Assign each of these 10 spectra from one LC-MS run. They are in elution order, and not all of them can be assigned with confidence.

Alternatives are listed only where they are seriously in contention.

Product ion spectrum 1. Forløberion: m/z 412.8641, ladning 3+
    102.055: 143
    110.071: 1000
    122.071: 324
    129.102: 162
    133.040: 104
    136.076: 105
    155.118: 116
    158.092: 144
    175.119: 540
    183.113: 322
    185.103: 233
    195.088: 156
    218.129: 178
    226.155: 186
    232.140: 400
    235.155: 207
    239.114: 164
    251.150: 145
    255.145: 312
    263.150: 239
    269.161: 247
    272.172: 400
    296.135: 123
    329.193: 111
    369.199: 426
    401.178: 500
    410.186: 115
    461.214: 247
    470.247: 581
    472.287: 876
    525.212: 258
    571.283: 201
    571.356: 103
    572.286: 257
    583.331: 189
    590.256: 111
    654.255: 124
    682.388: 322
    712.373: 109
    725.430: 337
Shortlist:
- [+27.9949]-HLMDELTHGR (confidence 35%)
- something else (confidence 65%)
Peak assignments:
m/z 102.055: immonium E
m/z 110.071: immonium H
m/z 158.092: y1-NH3
m/z 175.119: y1
m/z 185.103: y3(2+)
m/z 232.140: y2
m/z 251.150: a2
m/z 296.135: internal THG
m/z 369.199: y3
m/z 410.186: b3
m/z 470.247: y4
m/z 525.212: b4
m/z 583.331: y5
m/z 654.255: b5
m/z 712.373: y6

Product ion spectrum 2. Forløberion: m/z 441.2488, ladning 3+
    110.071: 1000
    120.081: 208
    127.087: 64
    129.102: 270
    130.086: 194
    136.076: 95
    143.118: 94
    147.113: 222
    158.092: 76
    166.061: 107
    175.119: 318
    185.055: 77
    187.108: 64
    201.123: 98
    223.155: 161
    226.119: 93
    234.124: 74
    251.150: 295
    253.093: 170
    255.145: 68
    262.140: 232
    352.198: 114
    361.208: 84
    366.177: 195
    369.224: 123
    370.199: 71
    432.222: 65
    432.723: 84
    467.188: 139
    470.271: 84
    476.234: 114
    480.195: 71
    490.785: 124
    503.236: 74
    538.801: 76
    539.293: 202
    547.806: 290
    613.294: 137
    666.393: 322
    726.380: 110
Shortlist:
- GGLNTGRPVTPPR (confidence 99%)
Bonds covered: 6 of 12; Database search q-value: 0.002; Protein: Serine/threonine-protein phosphatase (O3P69_012977, A0AAW0TTT3); Cleavage: one end was not made by the enzyme; Residues whose order the peaks leave open: G1-L3, T5-R7, P8-V9
Peak assignments:
m/z 158.092: y1-NH3
m/z 175.119: y1
m/z 255.145: y2-NH3
m/z 352.198: y3-NH3
m/z 369.224: y3
m/z 470.271: y4
m/z 490.785: y9(2+)
m/z 538.801: y10-H2O(2+)
m/z 539.293: y10-NH3(2+)
m/z 547.806: y10(2+)
m/z 666.393: y6

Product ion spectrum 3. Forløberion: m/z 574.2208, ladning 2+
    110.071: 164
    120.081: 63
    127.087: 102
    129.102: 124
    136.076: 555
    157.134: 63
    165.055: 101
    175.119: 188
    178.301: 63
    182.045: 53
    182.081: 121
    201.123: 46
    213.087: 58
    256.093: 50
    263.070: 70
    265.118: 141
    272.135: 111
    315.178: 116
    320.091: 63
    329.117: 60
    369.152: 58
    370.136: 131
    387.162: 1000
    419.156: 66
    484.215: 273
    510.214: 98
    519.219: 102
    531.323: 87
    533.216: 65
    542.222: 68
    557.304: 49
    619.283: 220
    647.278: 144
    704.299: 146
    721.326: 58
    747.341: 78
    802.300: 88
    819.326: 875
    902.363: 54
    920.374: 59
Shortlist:
- RDDPYGDM[+15.9949]Y (confidence 99%)
Bonds covered: 7 of 8; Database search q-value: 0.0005; Protein: RRM domain-containing protein (O3P69_016372, A0AAW0TDX0); Cleavage: one end was not made by the enzyme; Residues whose order the peaks leave open: R1-D2
Peak assignments:
m/z 136.076: immonium Y
m/z 182.081: y1
m/z 213.087: internal DP
m/z 263.070: internal DM[+15.9949]
m/z 265.118: y2-CH4SO
m/z 272.135: b2
m/z 320.091: internal GDM[+15.9949]
m/z 329.117: y2
m/z 369.152: b3-H2O
m/z 370.136: b3-NH3
m/z 387.162: b3
m/z 484.215: b4
m/z 542.222: p-CH4SO(2+)
m/z 619.283: a5
m/z 647.278: b5
m/z 704.299: b6
m/z 802.300: b7-NH3
m/z 819.326: b7
m/z 902.363: b8-CH4SO

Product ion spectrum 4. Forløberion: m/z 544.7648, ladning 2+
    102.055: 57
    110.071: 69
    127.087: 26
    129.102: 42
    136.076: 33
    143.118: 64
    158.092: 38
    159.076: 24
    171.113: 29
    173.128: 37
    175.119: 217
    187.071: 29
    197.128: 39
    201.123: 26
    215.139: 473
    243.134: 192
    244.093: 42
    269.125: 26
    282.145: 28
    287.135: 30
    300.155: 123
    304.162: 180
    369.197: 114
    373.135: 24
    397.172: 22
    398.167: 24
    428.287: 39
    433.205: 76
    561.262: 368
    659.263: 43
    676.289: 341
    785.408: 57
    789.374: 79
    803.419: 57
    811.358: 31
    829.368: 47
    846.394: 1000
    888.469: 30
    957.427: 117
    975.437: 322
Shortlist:
- LEGLDQEER (confidence 99%)
Bonds covered: 8 of 8; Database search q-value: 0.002; Protein: Proteasome subunit alpha type (O3P69_001693, A0AAW0V3U1); Cleavage: one end was not made by the enzyme; Residues whose order the peaks leave open: none
Peak assignments:
m/z 102.055: immonium E
m/z 143.118: internal GL-CO
m/z 158.092: y1-NH3
m/z 159.076: internal EG-CO
m/z 171.113: internal GL
m/z 175.119: y1
m/z 187.071: internal EG
m/z 215.139: a2
m/z 243.134: b2
m/z 244.093: internal DQ
m/z 282.145: b3-H2O
m/z 287.135: y2-NH3
m/z 300.155: b3
m/z 304.162: y2
m/z 373.135: internal DQE
m/z 433.205: y3
m/z 561.262: y4
m/z 659.263: y5-NH3
m/z 676.289: y5
m/z 789.374: y6
m/z 829.368: y7-NH3
m/z 846.394: y7
m/z 957.427: y8-H2O
m/z 975.437: y8

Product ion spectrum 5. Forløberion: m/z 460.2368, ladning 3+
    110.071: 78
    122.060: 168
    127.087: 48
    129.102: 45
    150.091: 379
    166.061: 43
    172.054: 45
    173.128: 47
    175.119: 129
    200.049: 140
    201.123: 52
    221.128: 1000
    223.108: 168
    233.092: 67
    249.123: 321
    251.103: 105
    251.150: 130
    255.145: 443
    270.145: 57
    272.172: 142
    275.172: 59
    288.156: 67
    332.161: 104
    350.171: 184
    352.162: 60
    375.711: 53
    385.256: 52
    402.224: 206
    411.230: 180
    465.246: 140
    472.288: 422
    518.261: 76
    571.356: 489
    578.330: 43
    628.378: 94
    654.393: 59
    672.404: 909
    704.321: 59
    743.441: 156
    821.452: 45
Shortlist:
- IHVDIPGQEDGAK (confidence 80%)
- something else (confidence 20%)
Peak assignments:
m/z 110.071: immonium H
m/z 129.102: y1-H2O
m/z 201.123: y2-NH3
m/z 251.150: b2
m/z 275.172: y3
m/z 465.246: b4
m/z 578.330: b5
m/z 704.321: y7

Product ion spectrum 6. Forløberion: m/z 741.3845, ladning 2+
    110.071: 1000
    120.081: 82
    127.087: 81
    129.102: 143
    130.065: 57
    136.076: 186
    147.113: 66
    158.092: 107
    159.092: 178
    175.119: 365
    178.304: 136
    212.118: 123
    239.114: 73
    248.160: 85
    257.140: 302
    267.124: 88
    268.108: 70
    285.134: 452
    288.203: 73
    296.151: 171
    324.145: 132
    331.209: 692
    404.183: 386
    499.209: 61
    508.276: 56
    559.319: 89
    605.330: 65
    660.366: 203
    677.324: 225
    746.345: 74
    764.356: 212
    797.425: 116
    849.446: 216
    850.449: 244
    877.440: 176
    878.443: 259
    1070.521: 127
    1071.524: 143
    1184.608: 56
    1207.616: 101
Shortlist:
- REYIDSLPPYTK (confidence 99%)
Bonds covered: 6 of 11; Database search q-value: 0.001; Protein: Cryptocyanin (O3P69_003807, A0AAW0UFM7); Cleavage: one end was not made by the enzyme; Residues whose order the peaks leave open: R1-D5, P9-Y10
Peak assignments:
m/z 129.102: y1-H2O
m/z 136.076: immonium Y
m/z 147.113: y1
m/z 248.160: y2
m/z 508.276: y4
m/z 605.330: y5
m/z 677.324: b5
m/z 746.345: b6-H2O
m/z 764.356: b6
m/z 849.446: a7
m/z 877.440: b7

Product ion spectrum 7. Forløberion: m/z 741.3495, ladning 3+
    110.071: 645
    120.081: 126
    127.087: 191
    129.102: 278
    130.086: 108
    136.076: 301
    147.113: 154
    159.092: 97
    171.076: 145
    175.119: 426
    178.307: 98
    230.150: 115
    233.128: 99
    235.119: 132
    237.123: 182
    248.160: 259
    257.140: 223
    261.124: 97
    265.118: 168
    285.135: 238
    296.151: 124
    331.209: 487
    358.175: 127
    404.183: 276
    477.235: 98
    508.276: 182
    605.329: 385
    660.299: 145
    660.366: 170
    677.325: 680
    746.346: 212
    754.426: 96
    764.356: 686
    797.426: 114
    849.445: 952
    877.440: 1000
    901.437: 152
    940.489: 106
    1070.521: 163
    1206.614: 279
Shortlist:
- HFHWGADSTLGSEHTIDGVR (confidence 90%)
Bonds covered: 6 of 19; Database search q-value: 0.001; Cleavage: one end was not made by the enzyme; Residues whose order the peaks leave open: H1-F2, H3-L10, G11-E13, T15-D17, G18-V19
Peak assignments:
m/z 110.071: immonium H
m/z 120.081: immonium F
m/z 159.092: immonium W
m/z 175.119: y1
m/z 257.140: a2
m/z 285.135: b2
m/z 331.209: y3
m/z 404.183: b3-H2O
m/z 660.366: y6
m/z 797.426: y7
m/z 1070.521: y10

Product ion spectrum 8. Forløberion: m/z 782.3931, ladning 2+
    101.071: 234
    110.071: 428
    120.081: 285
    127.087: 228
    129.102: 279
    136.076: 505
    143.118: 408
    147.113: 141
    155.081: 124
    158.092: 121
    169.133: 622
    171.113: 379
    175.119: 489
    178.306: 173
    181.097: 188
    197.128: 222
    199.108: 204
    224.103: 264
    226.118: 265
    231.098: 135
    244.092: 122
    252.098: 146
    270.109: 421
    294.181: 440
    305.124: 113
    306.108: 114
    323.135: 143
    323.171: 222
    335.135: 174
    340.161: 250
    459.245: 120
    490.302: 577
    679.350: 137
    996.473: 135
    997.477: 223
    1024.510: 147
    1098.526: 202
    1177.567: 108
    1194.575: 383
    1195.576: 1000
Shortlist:
- AVNGPTYDQQPVFK (confidence 85%)
- something else (confidence 15%)
Bonds covered: 5 of 13; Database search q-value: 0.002; Protein: Phospholipase B-like (O3P69_020097, A0AAW0TJR1); Cleavage: one end was not made by the enzyme; Residues whose order the peaks leave open: A1-V2, N3-T6, Y7-Q10, P11-V12
Peak assignments:
m/z 101.071: immonium Q
m/z 120.081: immonium F
m/z 129.102: y1-H2O
m/z 136.076: immonium Y
m/z 143.118: a2
m/z 147.113: y1
m/z 171.113: b2
m/z 294.181: y2
m/z 490.302: y4
m/z 1024.510: y8

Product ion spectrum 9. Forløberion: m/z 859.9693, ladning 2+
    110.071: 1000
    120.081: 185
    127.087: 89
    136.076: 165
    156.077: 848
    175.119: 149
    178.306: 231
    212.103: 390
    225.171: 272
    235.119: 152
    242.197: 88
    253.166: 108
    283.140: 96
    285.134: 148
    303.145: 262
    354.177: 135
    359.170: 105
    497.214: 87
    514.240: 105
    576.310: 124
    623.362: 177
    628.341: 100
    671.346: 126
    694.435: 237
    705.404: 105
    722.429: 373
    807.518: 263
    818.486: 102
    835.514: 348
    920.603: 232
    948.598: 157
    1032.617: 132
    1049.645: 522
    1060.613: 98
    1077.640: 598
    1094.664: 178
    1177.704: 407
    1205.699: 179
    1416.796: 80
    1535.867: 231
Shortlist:
- RIPNAAVLLEQPNFH (confidence 99%)
Bonds covered: 8 of 14; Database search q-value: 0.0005; Cleavage: one end was not made by the enzyme; Residues whose order the peaks leave open: R1-A6, P12-N13
Peak assignments:
m/z 110.071: immonium H
m/z 120.081: immonium F
m/z 156.077: y1
m/z 212.103: internal PN
m/z 242.197: a2
m/z 253.166: b2-NH3
m/z 283.140: internal PNA
m/z 285.134: y2-H2O
m/z 303.145: y2
m/z 354.177: internal PNAA
m/z 359.170: internal PNF
m/z 497.214: y4-NH3
m/z 514.240: y4
m/z 623.362: b6
m/z 694.435: a7
m/z 705.404: b7-NH3
m/z 722.429: b7
m/z 807.518: a8
m/z 818.486: b8-NH3
m/z 835.514: b8
m/z 920.603: a9
m/z 948.598: b9
m/z 1049.645: a10
m/z 1060.613: b10-NH3
m/z 1077.640: b10
m/z 1177.704: a11
m/z 1205.699: b11
m/z 1416.796: b13

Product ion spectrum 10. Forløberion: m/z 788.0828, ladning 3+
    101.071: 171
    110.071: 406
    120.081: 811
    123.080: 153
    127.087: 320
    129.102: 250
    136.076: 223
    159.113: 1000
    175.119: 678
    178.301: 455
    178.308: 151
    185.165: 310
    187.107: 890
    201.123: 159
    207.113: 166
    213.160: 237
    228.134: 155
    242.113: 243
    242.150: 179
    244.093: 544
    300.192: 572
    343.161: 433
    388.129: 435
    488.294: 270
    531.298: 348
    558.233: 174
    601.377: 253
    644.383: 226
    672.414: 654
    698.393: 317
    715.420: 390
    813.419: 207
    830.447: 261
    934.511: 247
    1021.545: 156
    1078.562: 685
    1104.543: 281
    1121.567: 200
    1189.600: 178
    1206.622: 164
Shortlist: unknown

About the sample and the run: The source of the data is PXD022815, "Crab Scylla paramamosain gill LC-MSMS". The sample material stems from Scylla paramamosain. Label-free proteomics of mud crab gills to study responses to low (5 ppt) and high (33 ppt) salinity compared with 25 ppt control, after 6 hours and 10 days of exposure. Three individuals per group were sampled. The peptides come from proteins digested with trypsin. Spectra from Orbitrap Fusion Lumos, fragmentation method HCD.